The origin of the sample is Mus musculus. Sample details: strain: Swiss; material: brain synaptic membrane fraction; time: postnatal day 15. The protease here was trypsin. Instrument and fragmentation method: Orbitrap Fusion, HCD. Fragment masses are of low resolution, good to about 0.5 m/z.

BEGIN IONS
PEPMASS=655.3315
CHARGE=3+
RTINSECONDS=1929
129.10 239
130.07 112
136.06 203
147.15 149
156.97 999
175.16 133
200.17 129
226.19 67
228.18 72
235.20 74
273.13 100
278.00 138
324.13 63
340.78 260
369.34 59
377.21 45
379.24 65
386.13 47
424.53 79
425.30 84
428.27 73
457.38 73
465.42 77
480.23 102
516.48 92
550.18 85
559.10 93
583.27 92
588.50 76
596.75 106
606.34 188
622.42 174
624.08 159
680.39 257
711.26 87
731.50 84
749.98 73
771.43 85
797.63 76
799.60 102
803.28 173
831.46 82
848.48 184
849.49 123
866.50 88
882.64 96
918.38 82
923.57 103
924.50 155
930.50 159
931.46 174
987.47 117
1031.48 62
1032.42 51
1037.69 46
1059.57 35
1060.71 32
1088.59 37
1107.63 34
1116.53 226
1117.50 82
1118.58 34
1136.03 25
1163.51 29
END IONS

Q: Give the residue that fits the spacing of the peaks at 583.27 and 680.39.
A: A difference of 97.12 is observed; it matches proline (P), residue mass 97.05.

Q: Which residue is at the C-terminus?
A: Arginine [R].

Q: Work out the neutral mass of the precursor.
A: Using (m/z − 1.00728) × 3, the mass is 1962.973 Da.

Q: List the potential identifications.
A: LDRGTLDSEEPAPLTHGR, 99%

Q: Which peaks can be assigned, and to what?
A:
156.97 y1-H2O
175.16 y1
340.78 y6++
369.34 y3
386.13 b7++
480.23 y9-H2O++
559.10 b10++
583.27 y5
588.50 y11-H2O++
680.39 y6
711.26 y13++
771.43 b7
831.46 y8-NH3
848.48 y8
849.49 y8 M+1
987.47 b9
1088.59 y10-H2O
1116.53 b10
1117.50 b10 M+1